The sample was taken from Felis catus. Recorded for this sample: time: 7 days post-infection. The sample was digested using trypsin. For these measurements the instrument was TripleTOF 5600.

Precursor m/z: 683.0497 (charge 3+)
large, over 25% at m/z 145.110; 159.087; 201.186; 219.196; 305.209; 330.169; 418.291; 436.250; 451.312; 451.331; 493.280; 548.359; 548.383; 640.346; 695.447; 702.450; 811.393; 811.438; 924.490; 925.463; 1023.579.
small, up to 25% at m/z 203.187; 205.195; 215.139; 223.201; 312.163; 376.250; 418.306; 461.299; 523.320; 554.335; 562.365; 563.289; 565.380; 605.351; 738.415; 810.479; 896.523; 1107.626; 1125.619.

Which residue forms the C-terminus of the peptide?
Lysine (K)

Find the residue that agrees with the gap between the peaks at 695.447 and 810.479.
The step is 115.032; aspartate (D) has residue mass 115.027 and matches it.

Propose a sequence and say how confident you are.
[iTRAQ8plex]-MGFGNLVTLDFPK[iTRAQ8plex] - 0.99

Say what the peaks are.
451.312  y1
695.447  y3
810.479  y4
436.250  b1
493.280  b2
640.346  b3
811.393  b5
924.490  b6
1023.579  b7
330.169  int TLD